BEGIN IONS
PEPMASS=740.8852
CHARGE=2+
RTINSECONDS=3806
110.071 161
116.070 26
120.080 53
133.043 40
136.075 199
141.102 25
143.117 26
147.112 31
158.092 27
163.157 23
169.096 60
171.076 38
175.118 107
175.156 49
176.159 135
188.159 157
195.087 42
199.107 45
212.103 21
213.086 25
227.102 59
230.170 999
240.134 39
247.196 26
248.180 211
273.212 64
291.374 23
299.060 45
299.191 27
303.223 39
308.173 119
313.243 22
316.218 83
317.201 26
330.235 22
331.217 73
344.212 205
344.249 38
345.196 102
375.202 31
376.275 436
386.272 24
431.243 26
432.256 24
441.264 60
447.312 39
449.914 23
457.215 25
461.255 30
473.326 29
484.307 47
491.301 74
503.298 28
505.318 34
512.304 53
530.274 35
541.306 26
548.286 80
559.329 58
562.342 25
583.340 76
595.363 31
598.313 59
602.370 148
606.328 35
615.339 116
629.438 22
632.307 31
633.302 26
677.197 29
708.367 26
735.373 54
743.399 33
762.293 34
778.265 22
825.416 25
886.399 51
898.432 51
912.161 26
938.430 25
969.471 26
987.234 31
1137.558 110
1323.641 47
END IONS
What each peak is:
376.275  y1 +K[+229.1629]
491.301  y2 +D
606.328  y3 +N[+0.9840]
735.373  y4 +E
898.432  y5 +Y
969.471  y6 +A
1137.558  y8 +PA
344.212  b1 +[+229.1629]-N
441.264  b2 +P
512.304  b3 +A
583.340  b4 +A
316.218  a1
484.307  a3
240.134  PAA internal
136.075  immonium Y
230.170  tag ion
Match: [+229.1629]-NPAAYEN[+0.9840]DK[+229.1629], 99%
Modified residues: a TMT 6/10/11-plex tag on the N-terminus, deamidation on N7 and a TMT 6/10/11-plex tag on K9; Elemental formula: C59[13C]8H103N13[15N]2O22; Mass error: -3.6 ppm; Intensity explained: 44%; Source protein: Cytochrome b-c1 complex subunit 8 (UQCRQ, O14949); Species: Homo sapiens; Precursor neutral mass: 1479.756 Da

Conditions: In terms of species, the sample is from Homo sapiens. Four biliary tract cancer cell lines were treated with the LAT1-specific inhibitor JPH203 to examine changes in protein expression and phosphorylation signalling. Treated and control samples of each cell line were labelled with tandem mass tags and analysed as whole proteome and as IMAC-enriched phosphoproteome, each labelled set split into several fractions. Recorded for this sample: strain: KKU-100; material: biliary tract cancer cells; extract: whole proteome. Protein cleavage by trypsin. Recorded on Q Exactive.